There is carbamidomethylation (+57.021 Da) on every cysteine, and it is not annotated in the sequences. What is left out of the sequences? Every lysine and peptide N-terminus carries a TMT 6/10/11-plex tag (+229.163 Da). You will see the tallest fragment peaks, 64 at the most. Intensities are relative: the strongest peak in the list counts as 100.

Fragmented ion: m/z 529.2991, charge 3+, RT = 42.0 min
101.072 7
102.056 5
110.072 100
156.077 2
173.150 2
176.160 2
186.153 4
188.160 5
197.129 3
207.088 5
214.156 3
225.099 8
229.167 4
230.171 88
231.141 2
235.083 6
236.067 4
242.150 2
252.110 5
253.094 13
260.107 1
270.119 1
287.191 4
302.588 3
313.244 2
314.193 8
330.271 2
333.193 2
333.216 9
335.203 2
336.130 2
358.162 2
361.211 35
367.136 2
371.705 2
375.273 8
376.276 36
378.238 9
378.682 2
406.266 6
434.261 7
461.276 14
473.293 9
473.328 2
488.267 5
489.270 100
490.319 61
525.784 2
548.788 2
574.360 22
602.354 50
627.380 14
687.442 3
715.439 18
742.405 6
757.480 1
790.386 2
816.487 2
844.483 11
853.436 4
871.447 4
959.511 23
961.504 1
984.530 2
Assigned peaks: {"101.07": "imm Q", "102.06": "imm E", "110.07": "imm H", "214.16": "QI-CO internal", "225.10": "DH-CO internal", "230.17": "cleaved tag", "242.15": "QI internal", "252.11": "HN internal", "253.09": "DH internal", "314.19": "y3++", "333.22": "a1", "358.16": "LED internal", "361.21": "b1", "367.14": "DHN internal", "371.71": "y4++", "376.28": "y1", "461.28": "a2", "473.29": "y2-NH3", "489.27": "b2", "490.32": "y2", "548.79": "b7++", "574.36": "a3", "602.35": "b3", "627.38": "y3", "687.44": "a4", "715.44": "b4", "742.41": "y4", "816.49": "a5", "844.48": "b5", "853.44": "y5-H2O", "871.45": "y5", "959.51": "b6", "984.53": "y6"}
Proposed sequence: MQILEDHNK
Confidence in the match: near certain, 99%
Modified residues: only the fixed ones
Calculated mass: 1584.8700 Da
Error: +3.5 ppm
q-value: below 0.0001

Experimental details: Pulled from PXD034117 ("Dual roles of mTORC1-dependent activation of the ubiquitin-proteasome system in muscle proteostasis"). Organism: Mus musculus. Conditions of this sample: material: skeletal muscle. Protease: trypsin. These spectra were measured on Q Exactive HF.